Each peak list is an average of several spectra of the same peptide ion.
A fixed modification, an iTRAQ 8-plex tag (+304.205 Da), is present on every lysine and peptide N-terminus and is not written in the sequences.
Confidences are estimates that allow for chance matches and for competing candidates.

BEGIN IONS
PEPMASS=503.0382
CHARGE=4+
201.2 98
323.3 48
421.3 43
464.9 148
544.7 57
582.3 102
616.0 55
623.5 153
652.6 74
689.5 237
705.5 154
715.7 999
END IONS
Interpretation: DRPAIAMIADAEK, probability 0.60; or none of these, probability 0.40
Peak assignments:
- 715.7: b11 2+
- 464.9: b6 2+

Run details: Biological source: Arabidopsis thaliana. How were the ions fragmented? By CID. The fragment scans are low resolution (about ±0.5 m/z).